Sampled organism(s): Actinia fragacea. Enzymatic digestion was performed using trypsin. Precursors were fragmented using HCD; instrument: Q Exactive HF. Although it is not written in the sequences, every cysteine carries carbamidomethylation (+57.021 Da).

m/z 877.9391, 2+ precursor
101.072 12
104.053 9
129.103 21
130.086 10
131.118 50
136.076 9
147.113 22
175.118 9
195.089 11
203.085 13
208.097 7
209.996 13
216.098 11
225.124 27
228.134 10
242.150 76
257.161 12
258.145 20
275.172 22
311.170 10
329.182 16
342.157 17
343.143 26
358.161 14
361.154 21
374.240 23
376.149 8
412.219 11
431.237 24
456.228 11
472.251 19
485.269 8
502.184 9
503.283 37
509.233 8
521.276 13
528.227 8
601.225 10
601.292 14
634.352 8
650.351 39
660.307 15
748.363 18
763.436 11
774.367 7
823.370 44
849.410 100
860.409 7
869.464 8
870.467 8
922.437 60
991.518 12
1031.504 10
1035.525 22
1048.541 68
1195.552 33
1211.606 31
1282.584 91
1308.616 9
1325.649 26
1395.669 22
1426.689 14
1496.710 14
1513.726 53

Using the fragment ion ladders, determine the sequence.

For the precursor at m/z 877.9391 in charge state 2+, the neutral mass is 1753.864 Da.

Reading the y ions from the C-terminus, with water plus a proton (19.018) as the start:
y1 147.113: +128.095 = K
y2 275.172: +128.059 = Q
y3 374.240: +99.068 = V
y4 503.283: +129.043 = E
y5 650.351: +147.068 = F
y6 763.436: +113.085 = L/I
y8 991.518: +228.082 = possibly M + P, or N + N (order not shown)
y9 1048.541: +57.023 = G
y10 1211.606: +163.065 = Y
y11 1325.649: +114.043 = N
y12 1426.689: +101.040 = T
y13 1513.726: +87.037 = S
Step from the last y ion to MH+: 241.14 = possibly L/I + Q (order not shown)

Take a proton (1.007) as the start and read the b series from the N-terminus:
b2 242.150: +241.143 = possibly L/I + Q (order not shown)
b3 329.182: +87.032 = S

So far the sequence reads [241.143 Da]STNYG[228.082 Da]LFEVQK, with masses in place of the unread parts. Any L could be I.

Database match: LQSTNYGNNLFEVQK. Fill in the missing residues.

LQ accounts for the 241.143 gap (calc. 241.143).
NN accounts for the 228.082 gap (calc. 228.086).
The peptide's calculated mass is 1753.864 Da.

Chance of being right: 0.99
Fragment assignments: 101.072 imm Q; 129.103 y1-H2O; 130.086 y1-NH3; 136.076 imm Y; 147.113 y1; 216.098 int QS; 225.124 b2-NH3; 228.134 int NL; 242.150 b2; 257.161 y2-H2O; 258.145 y2-NH3; 275.172 y2; 311.170 b3-H2O; 329.182 b3; 374.240 y3; 412.219 b4-H2O; 485.269 y4-H2O; 503.283 y4; 650.351 y5; 748.363 y13-H2O++; 763.436 y6; 991.518 y8; 1048.541 y9; 1211.606 y10; 1308.616 y11-NH3; 1325.649 y11; 1426.689 y12; 1496.710 y13-NH3; 1513.726 y13